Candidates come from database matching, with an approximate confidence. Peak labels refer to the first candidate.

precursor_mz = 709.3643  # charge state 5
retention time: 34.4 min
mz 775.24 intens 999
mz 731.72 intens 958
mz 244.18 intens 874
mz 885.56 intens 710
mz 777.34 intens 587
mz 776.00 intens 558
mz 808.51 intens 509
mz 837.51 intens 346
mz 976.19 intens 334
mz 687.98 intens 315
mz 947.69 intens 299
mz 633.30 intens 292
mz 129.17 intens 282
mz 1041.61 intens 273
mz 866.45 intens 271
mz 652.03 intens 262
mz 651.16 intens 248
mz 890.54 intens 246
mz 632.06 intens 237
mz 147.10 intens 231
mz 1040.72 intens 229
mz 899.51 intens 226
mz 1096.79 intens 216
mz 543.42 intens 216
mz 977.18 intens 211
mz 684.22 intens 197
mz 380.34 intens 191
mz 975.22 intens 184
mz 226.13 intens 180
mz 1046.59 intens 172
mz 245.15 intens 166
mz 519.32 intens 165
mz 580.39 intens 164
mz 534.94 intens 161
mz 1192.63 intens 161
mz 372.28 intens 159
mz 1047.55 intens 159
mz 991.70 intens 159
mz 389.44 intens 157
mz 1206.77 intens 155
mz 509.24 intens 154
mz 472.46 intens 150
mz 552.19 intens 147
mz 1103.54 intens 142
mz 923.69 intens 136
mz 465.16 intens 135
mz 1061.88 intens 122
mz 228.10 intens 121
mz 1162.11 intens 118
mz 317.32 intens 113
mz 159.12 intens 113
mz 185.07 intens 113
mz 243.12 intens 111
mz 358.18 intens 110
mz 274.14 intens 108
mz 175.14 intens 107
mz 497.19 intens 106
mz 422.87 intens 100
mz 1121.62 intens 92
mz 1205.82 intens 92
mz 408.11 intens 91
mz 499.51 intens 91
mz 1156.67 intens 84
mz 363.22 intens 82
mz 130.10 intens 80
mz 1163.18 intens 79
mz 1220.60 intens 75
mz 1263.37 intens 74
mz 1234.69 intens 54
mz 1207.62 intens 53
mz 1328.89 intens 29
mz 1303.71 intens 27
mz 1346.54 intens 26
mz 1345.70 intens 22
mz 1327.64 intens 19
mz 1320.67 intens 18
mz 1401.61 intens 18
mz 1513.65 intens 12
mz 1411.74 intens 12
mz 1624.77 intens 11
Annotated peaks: 147.10 y1; 244.18 y2; 497.19 y5; 899.51 y9; 1327.64 y13; 947.69 y18++; 632.06 y18+++; 976.19 y19++; 651.16 y19+++; 684.22 y20+++; 1096.79 y22++; 731.72 y22+++; 1162.11 y23++; 775.24 y23+++; 808.51 y24+++; 837.51 y25+++; 866.45 y26+++; 885.56 y27+++; 519.32 b4; 633.30 b5; 317.32 b5++; 777.34 b7; 389.44 b7++; 890.54 b8; 1121.62 b11; 1220.60 b12; 129.17 y1-H2O; 226.13 y2-H2O; 580.39 y6-H2O; 1156.67 y11-NH3; 1103.54 b11-H2O; 991.70 b20-H2O++; 363.22 a3; 1192.63 a12
Putative peptide: FRSQNGSLGSSVMAAVGPPRSEGPHHITSTPGVPK
Confidence in the match: 99%
Share of listed intensity explained: 63%
Bond coverage: 17 of 34
Precursor neutral mass: 3541.785 Da
Residues the ladder does not order: F1-Q4, G6-S7, P18-E22, G23-H26, I27-T30, P31-V33

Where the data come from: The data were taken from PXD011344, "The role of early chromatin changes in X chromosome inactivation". Organism of origin: Mus musculus. Sample details: strain: TX1072 female embryonic stem cell line or derived clone; material: embryonic stem cell nuclear extract; extract: anti-FLAG immunoprecipitation, on-bead digest. The digest was prepared with trypsin. The fragmentation method was HCD, and the measurements were made on Orbitrap Fusion. Fragment masses are of low resolution, good to about 0.5 m/z.